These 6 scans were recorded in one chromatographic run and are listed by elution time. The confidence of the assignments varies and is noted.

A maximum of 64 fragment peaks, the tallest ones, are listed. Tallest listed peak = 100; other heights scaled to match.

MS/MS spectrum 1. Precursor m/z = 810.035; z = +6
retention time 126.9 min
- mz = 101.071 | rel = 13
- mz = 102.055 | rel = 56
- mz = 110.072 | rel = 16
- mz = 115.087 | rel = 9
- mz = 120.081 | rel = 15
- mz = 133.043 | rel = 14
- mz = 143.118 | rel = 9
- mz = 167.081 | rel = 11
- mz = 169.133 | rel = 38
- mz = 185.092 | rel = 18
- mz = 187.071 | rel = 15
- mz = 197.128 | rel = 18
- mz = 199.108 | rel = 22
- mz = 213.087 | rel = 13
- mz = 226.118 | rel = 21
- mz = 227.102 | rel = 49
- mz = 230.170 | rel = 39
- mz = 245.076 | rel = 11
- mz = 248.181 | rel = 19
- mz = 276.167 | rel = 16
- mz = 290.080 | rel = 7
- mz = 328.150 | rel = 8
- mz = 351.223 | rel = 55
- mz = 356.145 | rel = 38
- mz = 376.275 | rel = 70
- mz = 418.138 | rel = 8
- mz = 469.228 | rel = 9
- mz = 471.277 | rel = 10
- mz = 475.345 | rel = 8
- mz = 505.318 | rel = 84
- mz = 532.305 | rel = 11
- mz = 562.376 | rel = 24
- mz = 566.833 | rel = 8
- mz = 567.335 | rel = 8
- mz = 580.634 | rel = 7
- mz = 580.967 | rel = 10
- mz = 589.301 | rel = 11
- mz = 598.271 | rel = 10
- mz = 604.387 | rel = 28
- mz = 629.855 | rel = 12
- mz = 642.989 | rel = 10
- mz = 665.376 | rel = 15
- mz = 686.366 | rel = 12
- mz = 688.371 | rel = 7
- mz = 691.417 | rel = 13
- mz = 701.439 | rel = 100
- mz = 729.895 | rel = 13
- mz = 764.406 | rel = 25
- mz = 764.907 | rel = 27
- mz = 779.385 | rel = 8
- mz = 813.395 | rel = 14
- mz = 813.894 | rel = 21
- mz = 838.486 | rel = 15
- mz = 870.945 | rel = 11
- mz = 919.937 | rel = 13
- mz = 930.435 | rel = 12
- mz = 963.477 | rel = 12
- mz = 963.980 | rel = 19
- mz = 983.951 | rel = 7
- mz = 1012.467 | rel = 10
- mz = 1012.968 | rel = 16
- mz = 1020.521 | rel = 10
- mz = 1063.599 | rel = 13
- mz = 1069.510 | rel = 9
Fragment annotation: 376.275 -> y1 | 505.318 -> y2 | 604.387 -> y3 | 701.439 -> y4 | 351.223 -> y4^2 | 764.406 -> y11^2 | 589.301 -> b3 | 688.371 -> b4 | 566.833 -> b6^2 | 629.855 -> b8-98^2 | 665.376 -> b9-98^2 | 729.895 -> b10-98^2 | 813.395 -> b11-98^2 | 983.951 -> b14-98^2 | 1012.467 -> b15-98^2 | 328.150 -> internal TPE | 356.145 -> internal PEE | 418.138 -> internal C[+57.0215]EQ | 469.228 -> internal PEEL | 598.271 -> internal PEELE | 101.071 -> imm Q | 102.055 -> imm E | 133.043 -> imm C(cam) | 230.170 -> intact tag | 567.335 -> b6^2 iso1 | 764.907 -> y11^2 iso1 | 813.894 -> b11-98^2 iso1 | 1012.968 -> b15-98^2 iso1
Possible identities: {"[+229.1629]-ETEVSK[+229.1629]GS[+79.9663]AES[+79.9663]PDEGITTTEGEGEC[+57.0215]EQTPEELEPVEK[+229.1629]": "65%", "[+229.1629]-ETEVS[+79.9663]K[+229.1629]GSAES[+79.9663]PDEGITTTEGEGEC[+57.0215]EQTPEELEPVEK[+229.1629]": "20%"}

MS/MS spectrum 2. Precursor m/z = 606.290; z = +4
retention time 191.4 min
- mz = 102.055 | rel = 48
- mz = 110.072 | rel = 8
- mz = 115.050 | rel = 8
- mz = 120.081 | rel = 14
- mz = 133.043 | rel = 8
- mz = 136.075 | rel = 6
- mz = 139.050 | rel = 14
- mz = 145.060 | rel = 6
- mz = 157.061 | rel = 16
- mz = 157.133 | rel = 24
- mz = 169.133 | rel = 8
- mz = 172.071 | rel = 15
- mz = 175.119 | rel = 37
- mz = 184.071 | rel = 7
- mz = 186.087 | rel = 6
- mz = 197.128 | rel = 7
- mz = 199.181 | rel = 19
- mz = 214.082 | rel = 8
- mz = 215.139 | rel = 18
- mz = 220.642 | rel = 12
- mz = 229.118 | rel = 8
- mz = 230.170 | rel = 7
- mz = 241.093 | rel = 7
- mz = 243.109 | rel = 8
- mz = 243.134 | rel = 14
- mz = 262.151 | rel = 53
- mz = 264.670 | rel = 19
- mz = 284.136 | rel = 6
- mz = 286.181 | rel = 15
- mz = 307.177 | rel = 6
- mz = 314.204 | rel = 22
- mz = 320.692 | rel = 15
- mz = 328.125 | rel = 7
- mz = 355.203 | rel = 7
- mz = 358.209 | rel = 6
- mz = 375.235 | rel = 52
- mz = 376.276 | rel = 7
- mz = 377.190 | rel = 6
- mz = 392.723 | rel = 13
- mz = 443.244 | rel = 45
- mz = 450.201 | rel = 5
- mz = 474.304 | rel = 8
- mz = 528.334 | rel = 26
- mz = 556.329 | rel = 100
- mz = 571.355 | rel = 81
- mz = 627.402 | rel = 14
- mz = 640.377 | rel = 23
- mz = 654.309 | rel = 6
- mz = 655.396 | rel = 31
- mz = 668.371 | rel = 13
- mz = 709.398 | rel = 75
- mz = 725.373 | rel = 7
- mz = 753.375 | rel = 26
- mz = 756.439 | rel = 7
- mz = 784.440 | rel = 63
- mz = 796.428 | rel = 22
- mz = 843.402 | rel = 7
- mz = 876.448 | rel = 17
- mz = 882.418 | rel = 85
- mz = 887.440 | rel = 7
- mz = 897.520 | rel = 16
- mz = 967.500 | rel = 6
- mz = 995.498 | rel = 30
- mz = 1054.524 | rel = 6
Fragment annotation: 175.119 -> y1 | 262.151 -> y2 | 375.235 -> y3 | 474.304 -> y4 | 571.355 -> y5 | 286.181 -> y5^2 | 654.309 -> b4 | 753.375 -> b5 | 882.418 -> b6 | 995.498 -> b7 | 358.209 -> y3-17 | 640.377 -> y6-98 | 320.692 -> y6-98^2 | 887.440 -> y8-98 | 443.244 -> b3-98 | 556.329 -> b4-98 | 655.396 -> b5-98 | 784.440 -> b6-98 | 897.520 -> b7-98 | 967.500 -> a7 | 115.050 -> internal GG | 145.060 -> internal GS | 169.133 -> internal PV-28 | 172.071 -> internal GGG | 186.087 -> internal AGG | 197.128 -> internal PV | 215.139 -> internal EL-28 | 229.118 -> internal VE | 243.109 -> internal AGGG | 243.134 -> internal EL | 102.055 -> imm E | 133.043 -> imm C(cam) | 230.170 -> intact tag
Possible identities: {"[+229.1629]-SGS[+79.9663]IVELLAGGGSSC[+57.0215]S[+79.9663]PVLSR": "80%", "[+229.1629]-S[+79.9663]GSIVELLAGGGSSC[+57.0215]S[+79.9663]PVLSR": "15%"}

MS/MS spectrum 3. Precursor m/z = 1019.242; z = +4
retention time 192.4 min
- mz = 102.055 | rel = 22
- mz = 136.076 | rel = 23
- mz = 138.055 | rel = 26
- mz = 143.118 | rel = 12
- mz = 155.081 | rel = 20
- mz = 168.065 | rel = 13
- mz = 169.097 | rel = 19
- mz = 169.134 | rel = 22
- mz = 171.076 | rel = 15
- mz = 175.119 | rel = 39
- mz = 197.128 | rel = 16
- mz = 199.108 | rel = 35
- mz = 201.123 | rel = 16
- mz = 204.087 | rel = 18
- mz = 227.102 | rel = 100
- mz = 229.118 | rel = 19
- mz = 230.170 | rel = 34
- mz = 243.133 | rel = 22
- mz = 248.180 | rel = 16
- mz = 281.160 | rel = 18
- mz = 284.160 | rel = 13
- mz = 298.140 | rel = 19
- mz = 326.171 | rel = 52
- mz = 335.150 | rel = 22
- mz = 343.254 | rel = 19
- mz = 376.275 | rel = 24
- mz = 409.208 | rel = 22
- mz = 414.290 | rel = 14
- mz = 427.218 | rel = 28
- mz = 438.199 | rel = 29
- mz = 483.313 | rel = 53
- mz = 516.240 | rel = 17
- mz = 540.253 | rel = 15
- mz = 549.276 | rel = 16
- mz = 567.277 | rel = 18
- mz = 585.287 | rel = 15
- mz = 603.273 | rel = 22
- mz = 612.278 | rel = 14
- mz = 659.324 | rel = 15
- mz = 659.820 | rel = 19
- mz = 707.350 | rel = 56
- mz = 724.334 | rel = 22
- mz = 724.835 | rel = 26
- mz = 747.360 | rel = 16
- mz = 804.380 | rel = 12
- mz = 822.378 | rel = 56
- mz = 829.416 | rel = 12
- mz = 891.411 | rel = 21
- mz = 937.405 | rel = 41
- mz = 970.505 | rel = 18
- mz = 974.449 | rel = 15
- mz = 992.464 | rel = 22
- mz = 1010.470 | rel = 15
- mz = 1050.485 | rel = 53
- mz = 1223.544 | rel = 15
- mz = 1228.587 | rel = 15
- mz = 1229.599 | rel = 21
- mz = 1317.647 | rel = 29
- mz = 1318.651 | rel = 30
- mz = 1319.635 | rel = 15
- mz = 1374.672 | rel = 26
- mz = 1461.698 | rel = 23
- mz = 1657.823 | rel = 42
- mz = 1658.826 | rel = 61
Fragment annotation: 175.119 -> y1 | 335.150 -> y2 | 549.276 -> y4 | 707.350 -> y6 | 822.378 -> y7 | 937.405 -> y8 | 1050.485 -> y9 | 1317.647 -> y12 | 659.324 -> y12^2 | 1374.672 -> y13 | 1461.698 -> y14 | 1657.823 -> y16 | 829.416 -> y16^2 | 343.254 -> b1 | 414.290 -> b2 | 483.313 -> b3-98 | 747.360 -> b5-98 | 804.380 -> b6-98 | 891.411 -> b7-98 | 992.464 -> b8-98 | 1223.544 -> b11-98 | 284.160 -> internal PVS | 298.140 -> internal APE | 326.171 -> internal PEV | 427.218 -> internal PEVT | 585.287 -> internal PEVTSA | 102.055 -> imm E | 230.170 -> intact tag | 1318.651 -> y12 iso1 | 1658.826 -> y16 iso1
Possible identities: {"[+229.1629]-LAS[+79.9663]PS[+79.9663]GSTSSGLEVVAPEVTSAPVSGPGILDDSATIC[+57.0215]R": "90%"}
PTMs: a TMT 6/10/11-plex tag on the N-terminus, phosphorylation on S3, phosphorylation on S5 and carbamidomethylation on C37 | Chemical formula: C163[13C]4H280N43[15N]O67P2S | Order taken from the database: S3-A22, P23-V24, P27-I29, S33-A34, T35-I36

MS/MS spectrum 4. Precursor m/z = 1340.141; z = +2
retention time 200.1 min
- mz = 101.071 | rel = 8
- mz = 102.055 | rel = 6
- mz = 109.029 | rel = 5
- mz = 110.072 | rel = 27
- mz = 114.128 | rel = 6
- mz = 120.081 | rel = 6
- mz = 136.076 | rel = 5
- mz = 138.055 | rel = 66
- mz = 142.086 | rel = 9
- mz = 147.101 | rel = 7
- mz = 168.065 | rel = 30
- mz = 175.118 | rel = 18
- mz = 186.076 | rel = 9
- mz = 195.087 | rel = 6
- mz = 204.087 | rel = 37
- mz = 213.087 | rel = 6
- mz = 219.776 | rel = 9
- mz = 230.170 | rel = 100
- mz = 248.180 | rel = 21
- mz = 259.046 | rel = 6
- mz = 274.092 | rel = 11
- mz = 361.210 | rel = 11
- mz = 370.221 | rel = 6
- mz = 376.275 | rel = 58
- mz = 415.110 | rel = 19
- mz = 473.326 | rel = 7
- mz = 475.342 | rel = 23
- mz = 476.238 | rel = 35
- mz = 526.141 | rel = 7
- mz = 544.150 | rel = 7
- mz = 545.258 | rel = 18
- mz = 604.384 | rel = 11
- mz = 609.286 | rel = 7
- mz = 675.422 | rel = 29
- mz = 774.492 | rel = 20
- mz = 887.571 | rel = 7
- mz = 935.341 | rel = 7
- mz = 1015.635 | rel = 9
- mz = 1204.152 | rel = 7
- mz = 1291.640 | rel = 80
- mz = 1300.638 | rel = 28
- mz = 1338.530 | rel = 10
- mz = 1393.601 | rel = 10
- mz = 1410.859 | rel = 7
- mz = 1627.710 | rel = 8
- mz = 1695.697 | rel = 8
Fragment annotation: 376.275 -> y1 | 475.342 -> y2 | 604.384 -> y3 | 675.422 -> y4 | 774.492 -> y5 | 887.571 -> y6 | 1015.635 -> y7 | 361.210 -> b1 | 476.238 -> b2 | 935.341 -> b5 | 545.258 -> b3-98 | 1338.530 -> b9-98 | 101.071 -> imm Q | 102.055 -> imm E | 136.076 -> imm Y | 230.170 -> intact tag
Possible identities: {"[+229.1629]-MDS[+79.9663]YEQEEDIDQIVAEVK[+229.1629]": "98%"}
PTMs: a TMT 6/10/11-plex tag on the N-terminus, phosphorylation on S3 and a TMT 6/10/11-plex tag on K18 | Chemical formula: C106[13C]8H182N23[15N]2O44PS | Order taken from the database: S3-E5, Q6-D11

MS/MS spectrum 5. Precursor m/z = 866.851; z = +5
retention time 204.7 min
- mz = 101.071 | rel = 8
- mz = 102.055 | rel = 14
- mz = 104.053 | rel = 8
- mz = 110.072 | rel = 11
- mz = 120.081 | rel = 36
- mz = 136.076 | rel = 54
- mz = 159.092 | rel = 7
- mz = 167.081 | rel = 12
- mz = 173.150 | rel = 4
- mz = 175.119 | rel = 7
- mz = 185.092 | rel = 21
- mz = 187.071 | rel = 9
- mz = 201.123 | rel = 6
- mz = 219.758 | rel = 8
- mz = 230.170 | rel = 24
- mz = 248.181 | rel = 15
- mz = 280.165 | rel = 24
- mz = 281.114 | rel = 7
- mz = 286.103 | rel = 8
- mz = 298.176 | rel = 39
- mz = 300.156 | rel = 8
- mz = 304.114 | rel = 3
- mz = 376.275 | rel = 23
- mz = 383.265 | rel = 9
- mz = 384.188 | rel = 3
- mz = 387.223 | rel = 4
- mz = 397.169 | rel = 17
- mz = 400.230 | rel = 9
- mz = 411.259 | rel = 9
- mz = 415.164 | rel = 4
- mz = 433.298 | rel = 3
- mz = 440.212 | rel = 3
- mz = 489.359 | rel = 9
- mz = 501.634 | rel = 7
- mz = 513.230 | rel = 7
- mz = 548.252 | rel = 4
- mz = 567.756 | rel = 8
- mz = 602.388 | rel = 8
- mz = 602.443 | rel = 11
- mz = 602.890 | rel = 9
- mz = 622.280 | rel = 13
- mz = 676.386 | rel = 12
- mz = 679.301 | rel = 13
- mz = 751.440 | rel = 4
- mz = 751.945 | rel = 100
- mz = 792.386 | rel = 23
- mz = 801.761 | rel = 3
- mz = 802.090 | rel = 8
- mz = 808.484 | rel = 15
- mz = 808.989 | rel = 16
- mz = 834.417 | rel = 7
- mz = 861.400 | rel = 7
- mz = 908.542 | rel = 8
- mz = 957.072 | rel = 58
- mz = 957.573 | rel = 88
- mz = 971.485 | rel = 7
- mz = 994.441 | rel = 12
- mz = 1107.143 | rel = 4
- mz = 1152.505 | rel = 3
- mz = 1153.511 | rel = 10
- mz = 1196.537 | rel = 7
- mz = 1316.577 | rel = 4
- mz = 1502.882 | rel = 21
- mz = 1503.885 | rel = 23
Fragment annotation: 376.275 -> y1 | 489.359 -> y2 | 602.443 -> y3 | 602.388 -> y6^2 | 1502.882 -> y9 | 751.945 -> y9^2 | 501.634 -> y9^3 | 808.484 -> y10^2 | 908.542 -> y12^2 | 957.072 -> y13^2 | 397.169 -> b1 | 622.280 -> b3 | 679.301 -> b4 | 792.386 -> b5 | 994.441 -> b7 | 1152.505 -> b9 | 861.400 -> b6-18 | 167.081 -> internal PS-18 | 185.092 -> internal PS | 187.071 -> internal GE | 201.123 -> internal LS | 280.165 -> internal IPS-18 | 286.103 -> internal SDT-18 | 298.176 -> internal IPS | 300.156 -> internal LGE | 304.114 -> internal SDT | 411.259 -> internal IPSL | 101.071 -> imm Q | 102.055 -> imm E | 136.076 -> imm Y | 230.170 -> intact tag | 602.890 -> y6^2 iso1 | 808.989 -> y10^2 iso1 | 957.573 -> y13^2 iso1 | 1503.885 -> y9 iso1
Possible identities: {"[+229.1629]-S[+79.9663]PQGLSDTGYSSDGISGSLGEIPSLIPSDEK[+229.1629]DLLK[+229.1629]": "90%"}
PTMs: a TMT 6/10/11-plex tag on the N-terminus, phosphorylation on S1, a TMT 6/10/11-plex tag on K31 and a TMT 6/10/11-plex tag on K35 | Chemical formula: C177[13C]12H309N41[15N]3O68P | Order taken from the database: P2-Q3, S6-D7, T8-G9, Y10-I22, S24-L25, P27-D29, E30-D32

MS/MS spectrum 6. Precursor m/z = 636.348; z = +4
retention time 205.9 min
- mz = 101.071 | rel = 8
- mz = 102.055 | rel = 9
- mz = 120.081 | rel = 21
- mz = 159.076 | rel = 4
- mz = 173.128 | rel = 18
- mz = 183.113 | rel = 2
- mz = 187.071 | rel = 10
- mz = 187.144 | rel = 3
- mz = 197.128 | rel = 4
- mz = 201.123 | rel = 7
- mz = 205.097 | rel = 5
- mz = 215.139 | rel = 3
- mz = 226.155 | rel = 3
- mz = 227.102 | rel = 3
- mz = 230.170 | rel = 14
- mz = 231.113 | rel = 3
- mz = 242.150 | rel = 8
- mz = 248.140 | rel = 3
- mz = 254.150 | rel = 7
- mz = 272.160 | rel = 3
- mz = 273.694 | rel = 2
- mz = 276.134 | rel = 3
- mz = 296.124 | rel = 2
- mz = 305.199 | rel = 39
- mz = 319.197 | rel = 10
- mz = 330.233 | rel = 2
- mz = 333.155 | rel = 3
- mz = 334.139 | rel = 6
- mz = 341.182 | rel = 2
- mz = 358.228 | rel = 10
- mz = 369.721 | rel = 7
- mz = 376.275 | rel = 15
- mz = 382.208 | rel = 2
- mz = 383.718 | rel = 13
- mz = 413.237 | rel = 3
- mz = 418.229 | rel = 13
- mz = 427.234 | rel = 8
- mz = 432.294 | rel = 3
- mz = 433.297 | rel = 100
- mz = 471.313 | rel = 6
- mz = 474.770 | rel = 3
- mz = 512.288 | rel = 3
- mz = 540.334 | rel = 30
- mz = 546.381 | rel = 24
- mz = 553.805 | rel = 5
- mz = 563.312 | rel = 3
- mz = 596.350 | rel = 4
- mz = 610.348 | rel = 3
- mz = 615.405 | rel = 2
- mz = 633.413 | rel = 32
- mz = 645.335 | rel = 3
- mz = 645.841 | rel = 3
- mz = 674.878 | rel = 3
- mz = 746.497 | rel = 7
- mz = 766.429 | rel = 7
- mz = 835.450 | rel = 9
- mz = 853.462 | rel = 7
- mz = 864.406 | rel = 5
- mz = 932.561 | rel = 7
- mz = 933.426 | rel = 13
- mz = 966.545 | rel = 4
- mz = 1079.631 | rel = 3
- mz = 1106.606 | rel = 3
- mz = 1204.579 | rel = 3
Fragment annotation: 376.275 -> y1 | 433.297 -> y2 | 546.381 -> y3 | 273.694 -> y3^2 | 633.413 -> y4 | 746.497 -> y5 | 932.561 -> y7 | 1079.631 -> y8 | 358.228 -> b1 | 471.313 -> b2 | 864.406 -> b5 | 615.405 -> y4-18 | 540.334 -> b3-98 | 766.429 -> b5-98 | 853.462 -> b6-98 | 933.426 -> b6-18 | 966.545 -> b7-98 | 1204.579 -> b9-18 | 330.233 -> a1 | 159.076 -> internal GT | 173.128 -> internal SL-28 | 183.113 -> internal SL-18 | 187.071 -> internal GE | 187.144 -> internal TL-28 | 197.128 -> internal TL-18 | 201.123 -> internal SL | 205.097 -> internal FG | 215.139 -> internal TL | 227.102 -> internal PE | 242.150 -> internal LQ | 248.140 -> internal QF-28 | 254.150 -> internal LGT-18 | 272.160 -> internal LGT | 276.134 -> internal QF | 333.155 -> internal QFG | 334.139 -> internal FGE | 101.071 -> imm Q | 102.055 -> imm E | 120.081 -> imm F | 230.170 -> intact tag
Possible identities: {"[+229.1629]-QLS[+79.9663]PESLGTLQFGELSLGK[+229.1629]": "99%"}
PTMs: a TMT 6/10/11-plex tag on the N-terminus, phosphorylation on S3 and a TMT 6/10/11-plex tag on K19 | Chemical formula: C105[13C]8H187N24[15N]2O37P | Order taken from the database: S3-E5, S6-Q11, G13-E14

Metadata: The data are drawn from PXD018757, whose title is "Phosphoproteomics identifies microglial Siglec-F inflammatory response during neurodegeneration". The sample is from Mus musculus. Phosphoproteomics of mouse models of neurodegeneration (CK-p25, 5XFAD, Tau P301S) in hippocampus and cortex, compared with wild-type or control mice. TMT-multiplexed peptides were enriched for phosphotyrosine, MAPK/CDK substrate motifs or global phosphopeptides. The peptides result from digestion with trypsin. Fragmentation type: HCD.